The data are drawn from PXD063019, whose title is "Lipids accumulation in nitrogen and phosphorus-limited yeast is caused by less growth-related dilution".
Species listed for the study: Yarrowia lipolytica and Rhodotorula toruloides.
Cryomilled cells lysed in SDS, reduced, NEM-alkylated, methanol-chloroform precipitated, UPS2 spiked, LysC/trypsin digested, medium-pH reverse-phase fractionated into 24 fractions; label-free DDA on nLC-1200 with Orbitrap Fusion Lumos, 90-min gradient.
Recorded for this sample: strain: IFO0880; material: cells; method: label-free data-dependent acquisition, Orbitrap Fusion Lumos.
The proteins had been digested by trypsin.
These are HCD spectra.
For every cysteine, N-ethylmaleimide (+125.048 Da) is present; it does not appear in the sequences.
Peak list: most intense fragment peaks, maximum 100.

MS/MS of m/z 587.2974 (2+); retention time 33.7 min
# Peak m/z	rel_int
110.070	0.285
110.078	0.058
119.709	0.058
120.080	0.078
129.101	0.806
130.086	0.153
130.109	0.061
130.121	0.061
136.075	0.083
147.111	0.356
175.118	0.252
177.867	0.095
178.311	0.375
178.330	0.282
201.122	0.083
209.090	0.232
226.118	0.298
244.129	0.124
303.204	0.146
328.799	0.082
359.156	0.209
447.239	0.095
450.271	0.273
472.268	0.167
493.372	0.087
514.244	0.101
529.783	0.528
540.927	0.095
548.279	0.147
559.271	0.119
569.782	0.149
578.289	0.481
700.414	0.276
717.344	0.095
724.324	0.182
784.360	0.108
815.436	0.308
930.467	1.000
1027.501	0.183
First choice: DKDDLHFGVK (firm, 99%)
Mods: none
Elemental formula: C52H80N14O17
Monoisotopic mass: 1172.5826 Da
Mass error: -2.0 ppm
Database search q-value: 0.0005
Identified fragments:
m/z 110.070: immonium H
m/z 120.080: immonium F
m/z 129.101: y1-H2O
m/z 130.086: y1-NH3
m/z 147.111: y1
m/z 226.118: b2-H2O
m/z 244.129: b2
m/z 303.204: y3
m/z 359.156: b3
m/z 450.271: y4
m/z 514.244: b9^2
m/z 529.783: y9^2
m/z 578.289: p-H2O^2
m/z 700.414: y6
m/z 724.324: b6
m/z 815.436: y7
m/z 930.467: y8